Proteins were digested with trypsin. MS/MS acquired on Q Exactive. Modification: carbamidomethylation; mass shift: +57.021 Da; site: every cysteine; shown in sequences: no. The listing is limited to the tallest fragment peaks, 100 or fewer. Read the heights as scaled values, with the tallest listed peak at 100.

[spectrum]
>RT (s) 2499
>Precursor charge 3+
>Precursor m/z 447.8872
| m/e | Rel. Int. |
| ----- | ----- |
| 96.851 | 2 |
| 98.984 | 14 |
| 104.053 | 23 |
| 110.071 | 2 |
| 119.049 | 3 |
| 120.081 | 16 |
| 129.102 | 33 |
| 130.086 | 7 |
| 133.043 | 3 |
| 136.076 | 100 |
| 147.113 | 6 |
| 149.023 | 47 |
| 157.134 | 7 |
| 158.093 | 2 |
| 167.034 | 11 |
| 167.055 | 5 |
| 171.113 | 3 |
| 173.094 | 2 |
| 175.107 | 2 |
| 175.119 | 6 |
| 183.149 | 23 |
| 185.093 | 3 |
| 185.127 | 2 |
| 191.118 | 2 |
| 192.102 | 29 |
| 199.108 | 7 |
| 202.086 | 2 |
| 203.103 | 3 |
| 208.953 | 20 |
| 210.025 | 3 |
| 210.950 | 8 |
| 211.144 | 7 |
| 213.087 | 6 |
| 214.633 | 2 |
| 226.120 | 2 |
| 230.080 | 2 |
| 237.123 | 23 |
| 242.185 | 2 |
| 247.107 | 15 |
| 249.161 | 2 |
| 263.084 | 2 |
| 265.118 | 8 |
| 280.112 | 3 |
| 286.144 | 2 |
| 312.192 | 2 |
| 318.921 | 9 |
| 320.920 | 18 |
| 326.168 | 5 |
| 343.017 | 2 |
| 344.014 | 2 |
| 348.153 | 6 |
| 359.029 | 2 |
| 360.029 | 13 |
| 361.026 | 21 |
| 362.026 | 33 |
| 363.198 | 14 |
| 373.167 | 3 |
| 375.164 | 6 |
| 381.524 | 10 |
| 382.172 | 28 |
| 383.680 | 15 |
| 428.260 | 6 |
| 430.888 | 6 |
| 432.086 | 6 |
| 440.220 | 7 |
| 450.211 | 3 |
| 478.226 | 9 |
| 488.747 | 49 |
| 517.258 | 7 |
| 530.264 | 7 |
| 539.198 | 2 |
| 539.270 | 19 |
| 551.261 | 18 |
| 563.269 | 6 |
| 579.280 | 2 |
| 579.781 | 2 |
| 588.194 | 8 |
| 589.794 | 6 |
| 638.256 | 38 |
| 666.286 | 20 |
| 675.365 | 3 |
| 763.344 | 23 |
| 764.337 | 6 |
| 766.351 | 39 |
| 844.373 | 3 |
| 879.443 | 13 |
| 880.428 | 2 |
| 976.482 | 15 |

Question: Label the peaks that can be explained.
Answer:
* 175.119 = y1 +R
* 363.198 = y3 +ST
* 478.226 = y4 +D
* 638.256 = y5 +C
* 766.351 = y6 +K
* 383.680 = y6++
* 879.443 = y7 +I
* 440.220 = y7++
* 976.482 = y8 +P
* 488.747 = y8++
* 326.168 = y8+++
* 539.270 = y9++ +T
* 589.794 = y10++ +T
* 265.118 = b2 +YT
* 158.093 = y1-NH3
* 375.164 = y6-NH3++
* 530.264 = y9-H2O++
* 247.107 = b2-H2O
* 348.153 = b3-H2O
* 237.123 = a2
* 171.113 = int(TP-CO)
* 175.107 = int(TT-CO)
* 183.149 = int(PI-CO)
* 185.093 = int(TT-H2O)
* 199.108 = int(TP)
* 203.103 = int(TT)
* 211.144 = int(PI)
* 242.185 = int(IK)
* 312.192 = int(TPI)
* 133.043 = Imm-C(cam)
* 136.076 = Imm-Y

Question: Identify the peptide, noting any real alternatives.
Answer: YTTPIKCDSTR 0.99